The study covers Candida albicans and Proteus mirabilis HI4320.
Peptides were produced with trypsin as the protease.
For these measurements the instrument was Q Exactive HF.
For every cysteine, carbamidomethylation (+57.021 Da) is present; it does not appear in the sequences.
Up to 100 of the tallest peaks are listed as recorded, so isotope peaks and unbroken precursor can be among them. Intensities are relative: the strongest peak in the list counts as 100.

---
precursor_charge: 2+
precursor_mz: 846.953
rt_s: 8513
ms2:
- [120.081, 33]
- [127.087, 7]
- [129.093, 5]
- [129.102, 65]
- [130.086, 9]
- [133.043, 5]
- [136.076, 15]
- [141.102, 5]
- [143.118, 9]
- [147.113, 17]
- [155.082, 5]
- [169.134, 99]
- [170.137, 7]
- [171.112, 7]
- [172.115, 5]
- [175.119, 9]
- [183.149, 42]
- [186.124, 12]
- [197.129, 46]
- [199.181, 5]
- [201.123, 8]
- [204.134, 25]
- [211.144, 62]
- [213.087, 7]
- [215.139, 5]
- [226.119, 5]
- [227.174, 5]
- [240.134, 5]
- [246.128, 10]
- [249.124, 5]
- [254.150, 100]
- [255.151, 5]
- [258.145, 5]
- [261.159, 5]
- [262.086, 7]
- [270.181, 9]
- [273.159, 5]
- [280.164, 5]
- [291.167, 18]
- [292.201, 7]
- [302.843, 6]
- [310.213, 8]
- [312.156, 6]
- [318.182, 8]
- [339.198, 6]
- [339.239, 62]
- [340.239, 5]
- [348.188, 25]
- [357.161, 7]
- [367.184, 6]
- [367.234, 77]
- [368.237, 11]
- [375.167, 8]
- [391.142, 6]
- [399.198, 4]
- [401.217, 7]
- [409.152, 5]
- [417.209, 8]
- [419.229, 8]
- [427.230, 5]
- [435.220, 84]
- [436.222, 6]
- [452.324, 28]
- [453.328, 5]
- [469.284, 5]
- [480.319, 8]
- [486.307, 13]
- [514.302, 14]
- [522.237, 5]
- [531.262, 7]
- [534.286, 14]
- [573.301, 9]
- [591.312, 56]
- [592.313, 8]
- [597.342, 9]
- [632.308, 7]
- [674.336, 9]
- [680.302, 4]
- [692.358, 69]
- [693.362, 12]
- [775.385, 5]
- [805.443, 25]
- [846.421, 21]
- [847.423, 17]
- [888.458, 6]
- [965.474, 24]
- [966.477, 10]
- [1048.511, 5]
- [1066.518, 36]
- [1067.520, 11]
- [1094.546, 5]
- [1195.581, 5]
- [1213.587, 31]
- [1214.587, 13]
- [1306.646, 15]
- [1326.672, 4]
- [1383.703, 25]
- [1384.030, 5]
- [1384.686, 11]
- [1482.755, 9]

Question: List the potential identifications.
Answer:
#1 IPVGLFTCITGVSGSGK [secure, 99%]

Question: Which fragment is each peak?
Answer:
internal PVG: 254.150
internal PV-CO: 169.134
y5+: 435.220
b4+: 367.234
y8+: 692.358
y1-H2O+: 129.102
a4+: 339.239
b2+: 211.144
y7+: 591.312
internal PV: 197.129
a2+: 183.149
y11+: 1066.518
imm. F: 120.081
y12+: 1213.587
a5+: 452.324
y4+: 348.188
y2+: 204.134
y14+: 1383.703
y9+: 805.443
y10+: 965.474
y3+: 291.167
y1+: 147.113
y6+: 534.286
internal PVGLF: 514.302
y12+ isotope: 1214.587
y8+ isotope: 693.362
y2-H2O+: 186.124
b4+ isotope: 368.237
y11+ isotope: 1067.520
y10+ isotope: 966.477
y15+: 1482.755
internal GL-CO: 143.118
y1-NH3+: 130.086
internal VGL: 270.181
y7-H2O+: 573.301
y7+ isotope: 592.313
y5-H2O+: 417.209
b5+: 480.319
b3+: 310.213
internal GLF: 318.182
internal TCI: 375.167
internal GLFT: 419.229
internal TCI-H2O: 357.161
internal TC: 262.086
b3-H2O+: 292.201
internal PV-CO isotope: 170.137
internal GL: 171.112
y5+ isotope: 436.222
b8+: 888.458
internal FTC-H2O: 391.142
internal FTC: 409.152
y3-H2O+: 273.159
internal IT: 215.139
y12-H2O+: 1195.581
internal TGV: 258.145
internal LF: 261.159
internal PVG isotope: 255.151
a5+ isotope: 453.328
internal LFTC: 522.237
y11-H2O+: 1048.511
imm. C(cam): 133.043
a4+ isotope: 340.239
internal FT: 249.124
internal TGV-H2O: 240.134
y13+: 1326.672